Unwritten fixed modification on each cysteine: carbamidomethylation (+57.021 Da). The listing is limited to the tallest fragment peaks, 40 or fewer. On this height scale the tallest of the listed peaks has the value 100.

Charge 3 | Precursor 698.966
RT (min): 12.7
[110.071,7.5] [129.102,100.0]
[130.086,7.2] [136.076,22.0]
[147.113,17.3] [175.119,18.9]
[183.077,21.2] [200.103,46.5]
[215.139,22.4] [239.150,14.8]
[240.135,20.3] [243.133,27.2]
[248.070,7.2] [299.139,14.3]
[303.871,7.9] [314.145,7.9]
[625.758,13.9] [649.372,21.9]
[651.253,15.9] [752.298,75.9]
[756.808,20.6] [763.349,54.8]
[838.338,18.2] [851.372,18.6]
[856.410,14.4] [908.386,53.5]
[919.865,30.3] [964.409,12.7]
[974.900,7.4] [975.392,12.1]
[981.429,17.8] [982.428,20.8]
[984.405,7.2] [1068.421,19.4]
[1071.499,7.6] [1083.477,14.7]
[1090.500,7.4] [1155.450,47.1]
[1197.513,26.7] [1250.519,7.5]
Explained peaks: y1 +K (147.113), y9 (1250.519), y9^2+ (625.758), y11^2+ +FD (756.808), y12^2+ +Y (838.338), y13^2+ +Y (919.865), b14^2+ (974.900), y1-H2O (129.102), y1-NH3 (130.086), y14-NH3^2+ (975.392), b2-H2O (239.150), b2-NH3 (240.135), imm H (110.071), imm Y (136.076)
Interpretation: KQYYFDCTCEHCQKK
Confidence: probable, 90%
Not ruled out: none close
Mods: only the fixed ones
Chemical formula: C89H131N25O28S3
Cleavages seen: 5 of 14
Protein: Histone-lysine N-methyltransferase SMYD1 (SMYD1, Q8NB12)
Protein's organism: Homo sapiens
Observed mass: 2093.876 Da

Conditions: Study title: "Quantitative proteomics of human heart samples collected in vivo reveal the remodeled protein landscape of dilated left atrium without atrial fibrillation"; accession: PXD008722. Species sampled: Homo sapiens. Recorded for this sample: material: right atrium biopsy; clinical group: mitral valve regurgitation; fraction: 7. Digestion of the proteins employed trypsin. The measurements used Q Exactive as the mass spectrometer and HCD for fragmentation.